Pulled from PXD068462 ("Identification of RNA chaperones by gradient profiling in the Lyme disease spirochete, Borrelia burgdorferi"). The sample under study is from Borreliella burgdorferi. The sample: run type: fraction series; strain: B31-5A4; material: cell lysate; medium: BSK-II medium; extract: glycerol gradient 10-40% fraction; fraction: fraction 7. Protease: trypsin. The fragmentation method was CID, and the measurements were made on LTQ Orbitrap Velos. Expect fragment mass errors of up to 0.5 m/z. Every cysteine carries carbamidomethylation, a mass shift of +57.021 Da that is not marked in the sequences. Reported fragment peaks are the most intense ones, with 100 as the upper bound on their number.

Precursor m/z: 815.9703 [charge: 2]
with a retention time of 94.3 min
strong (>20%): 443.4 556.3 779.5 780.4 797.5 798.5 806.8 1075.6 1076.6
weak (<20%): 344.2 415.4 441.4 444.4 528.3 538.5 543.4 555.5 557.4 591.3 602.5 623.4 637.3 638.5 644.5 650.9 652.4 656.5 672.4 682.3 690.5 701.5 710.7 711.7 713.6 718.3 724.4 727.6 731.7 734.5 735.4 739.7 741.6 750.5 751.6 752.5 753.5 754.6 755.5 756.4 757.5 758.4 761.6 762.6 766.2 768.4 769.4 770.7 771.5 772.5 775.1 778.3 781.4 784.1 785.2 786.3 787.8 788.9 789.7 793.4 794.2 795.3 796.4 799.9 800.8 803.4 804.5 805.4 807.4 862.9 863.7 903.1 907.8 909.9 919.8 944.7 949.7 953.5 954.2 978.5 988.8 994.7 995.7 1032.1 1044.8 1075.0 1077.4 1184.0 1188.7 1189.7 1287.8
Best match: PVFVIPDILPHLDR - 99%
PTMs: none
Precursor mass error: +1.1 ppm
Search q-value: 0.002
Protein's organism: Borreliella burgdorferi
Measured neutral mass: 1629.926 Da
Matched peaks: 1075.6 y9, 1076.6 y9 iso1, 806.8 prec-H2O++, 556.3 b5, 443.4 b4, 637.3 y5, 1188.7 y10, 994.7 b9, 344.2 b3, 1189.7 y10 iso1, 995.7 b9 iso1, 638.5 y5 iso1, 557.4 b5 iso1, 978.5 y8, 444.4 b4 iso1, 1287.8 y11, 768.4 b7